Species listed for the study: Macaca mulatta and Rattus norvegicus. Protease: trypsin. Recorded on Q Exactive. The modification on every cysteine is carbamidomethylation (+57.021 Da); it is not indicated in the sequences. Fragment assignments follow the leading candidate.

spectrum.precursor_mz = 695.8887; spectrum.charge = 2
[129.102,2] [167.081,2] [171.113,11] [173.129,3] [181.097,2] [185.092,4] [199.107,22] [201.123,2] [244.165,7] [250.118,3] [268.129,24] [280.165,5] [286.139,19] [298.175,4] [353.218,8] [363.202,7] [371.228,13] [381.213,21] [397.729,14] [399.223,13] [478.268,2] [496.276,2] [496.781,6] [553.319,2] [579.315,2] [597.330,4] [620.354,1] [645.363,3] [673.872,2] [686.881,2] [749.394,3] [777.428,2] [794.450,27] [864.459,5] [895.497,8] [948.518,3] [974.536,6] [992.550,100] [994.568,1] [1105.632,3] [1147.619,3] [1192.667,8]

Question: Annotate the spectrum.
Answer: y2 +PK 244.165; y7 794.450; y7^2 397.729; y8 +T 895.497; y9 +P 992.550; y9^2 496.781; y10 +L 1105.632; y10^2 553.319; y11 +S 1192.667; y12^2 +P 645.363; b2 +TP 199.107; b3 +S 286.139; b4 +L 399.223; b5 +P 496.276; y1-H2O 129.102; y7-NH3 777.428; y9-H2O 974.536; b2-H2O 181.097; b3-H2O 268.129; b4-H2O 381.213; b5-H2O 478.268; b6-H2O 579.315; a2 171.113; a4 371.228; precursor-H2O^2 686.881; int(PS-H2O) 167.081; int(SL-CO) 173.129; int(PS) 185.092; int(SL) 201.123; int(PSL-H2O) 280.165; int(PSL) 298.175; int(PTPPAR) 620.354

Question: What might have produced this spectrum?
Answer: TPSLPTPPAREPK
Estimated probability: 99%
Runners-up: none found

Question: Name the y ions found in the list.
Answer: y2, y7, y8, y9, y10, y11 and y12.

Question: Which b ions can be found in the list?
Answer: b2, b3, b4 and b5.

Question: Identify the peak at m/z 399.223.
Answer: Peak at m/z 399.223, assigned b4: the first 4 residues (TPSL), charge 1+.